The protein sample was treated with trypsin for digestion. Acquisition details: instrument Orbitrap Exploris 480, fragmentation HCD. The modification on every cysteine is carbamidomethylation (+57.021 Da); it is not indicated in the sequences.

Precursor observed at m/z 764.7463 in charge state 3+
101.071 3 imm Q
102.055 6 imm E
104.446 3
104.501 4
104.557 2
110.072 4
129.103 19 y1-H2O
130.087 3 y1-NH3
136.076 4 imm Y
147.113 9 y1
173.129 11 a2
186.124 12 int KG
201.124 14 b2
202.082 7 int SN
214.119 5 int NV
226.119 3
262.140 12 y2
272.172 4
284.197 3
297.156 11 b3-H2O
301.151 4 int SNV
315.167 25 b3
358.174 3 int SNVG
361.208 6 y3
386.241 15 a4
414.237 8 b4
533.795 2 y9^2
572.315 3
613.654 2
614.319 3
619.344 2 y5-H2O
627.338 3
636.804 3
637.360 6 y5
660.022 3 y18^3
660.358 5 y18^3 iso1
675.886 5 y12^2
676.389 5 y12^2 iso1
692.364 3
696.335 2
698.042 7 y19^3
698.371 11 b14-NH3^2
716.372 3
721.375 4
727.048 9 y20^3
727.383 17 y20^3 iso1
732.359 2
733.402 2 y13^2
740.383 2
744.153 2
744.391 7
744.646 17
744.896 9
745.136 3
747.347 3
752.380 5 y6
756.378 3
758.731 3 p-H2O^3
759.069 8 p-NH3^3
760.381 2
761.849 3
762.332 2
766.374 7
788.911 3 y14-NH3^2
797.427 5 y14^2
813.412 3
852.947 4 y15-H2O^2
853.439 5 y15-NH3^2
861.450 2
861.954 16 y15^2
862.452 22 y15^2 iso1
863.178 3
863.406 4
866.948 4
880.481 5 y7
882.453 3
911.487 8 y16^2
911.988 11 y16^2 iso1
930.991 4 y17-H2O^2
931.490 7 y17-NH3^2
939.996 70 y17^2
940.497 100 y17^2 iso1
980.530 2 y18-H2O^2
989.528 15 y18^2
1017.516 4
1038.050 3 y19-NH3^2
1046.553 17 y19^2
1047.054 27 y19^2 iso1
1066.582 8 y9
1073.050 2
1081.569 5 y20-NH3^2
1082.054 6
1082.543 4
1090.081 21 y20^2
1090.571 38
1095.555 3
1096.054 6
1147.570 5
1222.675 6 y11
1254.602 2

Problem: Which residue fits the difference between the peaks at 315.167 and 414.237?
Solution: Subtraction gives 99.070, which matches the residue mass of valine (V) (99.068).

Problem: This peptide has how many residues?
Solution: The peptide is 21 residues long.

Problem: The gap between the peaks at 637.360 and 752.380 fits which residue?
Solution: The difference is 115.020, which corresponds to aspartate (D), residue mass 115.027.

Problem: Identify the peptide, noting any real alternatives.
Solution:
  ISNVGVEQDKGVSVKDYLVDK (99%)